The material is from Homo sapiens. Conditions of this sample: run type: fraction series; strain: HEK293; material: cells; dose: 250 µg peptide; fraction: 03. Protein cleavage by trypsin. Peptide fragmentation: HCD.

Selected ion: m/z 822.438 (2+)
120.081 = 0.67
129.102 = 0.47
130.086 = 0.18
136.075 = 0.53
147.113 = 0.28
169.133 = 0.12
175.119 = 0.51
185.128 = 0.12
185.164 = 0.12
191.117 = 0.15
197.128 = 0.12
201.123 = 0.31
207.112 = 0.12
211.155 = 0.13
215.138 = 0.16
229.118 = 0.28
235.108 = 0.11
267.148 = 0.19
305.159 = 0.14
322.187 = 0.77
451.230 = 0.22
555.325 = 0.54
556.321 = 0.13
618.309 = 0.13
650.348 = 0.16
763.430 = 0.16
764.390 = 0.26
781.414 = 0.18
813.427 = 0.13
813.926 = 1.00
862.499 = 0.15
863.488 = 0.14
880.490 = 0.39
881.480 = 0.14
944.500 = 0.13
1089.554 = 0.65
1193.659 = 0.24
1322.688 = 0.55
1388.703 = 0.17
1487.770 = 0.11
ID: RVVAEPVELAQ[Deamidated]EFR, probability 0.99
Modifications: deamidation on Q11
Elemental formula: C73H118N20O23
Theoretical neutral mass: 1642.8679 Da
Share of listed intensity explained: 66%
Protein match: NADH dehydrogenase [ubiquinone] iron-sulfur protein 3, mitochondrial (NDUFS3, O75489)
Organism: Homo sapiens
Neutral mass: 1642.861 Da
Matched peaks: [(120.081, "Imm-F"), (169.133, "int PV-CO"), (175.119, "y1"), (185.128, "int LA"), (197.128, "int PV"), (201.123, "int VE-CO"), (229.118, "int VE"), (305.159, "y2-NH3"), (322.187, "y2"), (451.230, "y3"), (555.325, "b5"), (764.390, "y6"), (813.427, "precursor-H2O^2+"), (813.926, "precursor-NH3^2+"), (880.490, "b8"), (1089.554, "y9"), (1193.659, "b11"), (1322.688, "b12"), (1388.703, "y12"), (1487.770, "y13")]